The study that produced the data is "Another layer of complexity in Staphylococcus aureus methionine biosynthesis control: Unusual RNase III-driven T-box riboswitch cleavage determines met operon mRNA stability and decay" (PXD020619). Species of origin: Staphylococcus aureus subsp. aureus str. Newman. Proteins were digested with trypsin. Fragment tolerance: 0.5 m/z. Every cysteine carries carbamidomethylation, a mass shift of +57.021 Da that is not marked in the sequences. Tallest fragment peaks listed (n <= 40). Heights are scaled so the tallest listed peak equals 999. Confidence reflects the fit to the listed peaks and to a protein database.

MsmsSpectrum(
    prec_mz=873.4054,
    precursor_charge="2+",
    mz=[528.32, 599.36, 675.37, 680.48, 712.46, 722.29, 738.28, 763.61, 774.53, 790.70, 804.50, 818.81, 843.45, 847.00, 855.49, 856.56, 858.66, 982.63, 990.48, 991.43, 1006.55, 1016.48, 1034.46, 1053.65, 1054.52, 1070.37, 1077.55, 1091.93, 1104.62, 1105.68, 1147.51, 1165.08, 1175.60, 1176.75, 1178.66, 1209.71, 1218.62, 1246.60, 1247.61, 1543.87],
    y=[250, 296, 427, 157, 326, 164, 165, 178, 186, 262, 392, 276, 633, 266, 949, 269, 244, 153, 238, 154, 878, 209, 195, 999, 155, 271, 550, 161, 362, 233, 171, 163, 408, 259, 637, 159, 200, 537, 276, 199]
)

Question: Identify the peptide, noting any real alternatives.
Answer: AMSDYTAYMLAEMLK(+8.01) (secure)

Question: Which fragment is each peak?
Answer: 528.32 y4 | 599.36 y5 | 712.46 y6 | 722.29 b7-H2O | 763.61 y13-H2O 2+ | 843.45 y7 | 1006.55 y8 | 1016.48 b9-H2O | 1034.46 b9 | 1077.55 y9 | 1147.51 b10 | 1178.66 y10 | 1218.62 b11 | 1543.87 y13

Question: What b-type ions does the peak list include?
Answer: b9, b10 and b11.